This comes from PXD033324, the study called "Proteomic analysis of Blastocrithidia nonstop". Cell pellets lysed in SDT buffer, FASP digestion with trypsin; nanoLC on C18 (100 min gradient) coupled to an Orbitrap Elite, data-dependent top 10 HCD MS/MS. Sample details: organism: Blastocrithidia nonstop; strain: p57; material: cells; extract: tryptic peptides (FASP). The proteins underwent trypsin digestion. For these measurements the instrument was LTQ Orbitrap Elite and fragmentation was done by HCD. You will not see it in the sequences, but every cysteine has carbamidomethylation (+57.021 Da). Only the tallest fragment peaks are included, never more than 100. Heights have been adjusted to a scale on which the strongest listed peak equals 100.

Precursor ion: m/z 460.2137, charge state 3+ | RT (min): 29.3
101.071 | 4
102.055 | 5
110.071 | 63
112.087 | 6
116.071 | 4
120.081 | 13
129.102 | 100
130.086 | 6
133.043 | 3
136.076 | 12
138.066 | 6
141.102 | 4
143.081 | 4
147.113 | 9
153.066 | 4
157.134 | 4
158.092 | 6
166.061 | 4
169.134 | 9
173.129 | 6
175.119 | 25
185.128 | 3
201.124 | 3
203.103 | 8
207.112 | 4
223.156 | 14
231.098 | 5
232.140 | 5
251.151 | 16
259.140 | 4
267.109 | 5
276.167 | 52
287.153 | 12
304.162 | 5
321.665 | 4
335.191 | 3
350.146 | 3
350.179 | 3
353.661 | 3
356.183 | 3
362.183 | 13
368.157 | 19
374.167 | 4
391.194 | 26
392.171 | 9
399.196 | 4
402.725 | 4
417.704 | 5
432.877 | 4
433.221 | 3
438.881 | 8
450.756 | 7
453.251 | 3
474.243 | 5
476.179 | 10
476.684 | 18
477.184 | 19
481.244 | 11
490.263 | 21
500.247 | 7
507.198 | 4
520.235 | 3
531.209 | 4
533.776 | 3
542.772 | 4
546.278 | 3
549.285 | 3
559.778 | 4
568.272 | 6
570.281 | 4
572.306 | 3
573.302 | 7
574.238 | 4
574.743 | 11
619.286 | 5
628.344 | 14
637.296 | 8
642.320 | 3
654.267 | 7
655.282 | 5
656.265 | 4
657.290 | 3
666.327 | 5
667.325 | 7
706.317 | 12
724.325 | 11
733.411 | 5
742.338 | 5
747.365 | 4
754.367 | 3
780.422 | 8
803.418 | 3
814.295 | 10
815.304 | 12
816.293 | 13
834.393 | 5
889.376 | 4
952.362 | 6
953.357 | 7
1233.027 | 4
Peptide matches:
1. TEHLSSSM[+15.9949]VDTR	0.99
PTMs: oxidation on M8; Chemical formula: C54H91N17O23S; Calculated mass: 1377.6194 Da; Precursor error: -0.1 ppm; Share of listed intensity explained: 38%; Precursor neutral mass: 1377.619 Da; Order not shown by the fragments: T1-E2
Identified fragments: 110.071 is Imm-H, 276.167 is y2, 391.194 is y3, 175.119 is y1, 490.263 is y4, 368.157 is b3, 706.317 is y6-18, 724.325 is y6, 481.244 is b4, 203.103 is a2, 637.296 is y5, 438.881 is prec-64^3+, 573.302 is y5-64, 568.272 is b5, 112.087 is Imm-R-17, 158.092 is y1-17, 231.098 is b2, 742.338 is b7, 102.055 is Imm-E, 834.393 is y8-64, 619.286 is y5-18, 259.140 is y2-17, 889.376 is b8, 747.365 is y7-64, 374.167 is y3-17, 350.146 is b3-18, 353.661 is y6-18^2+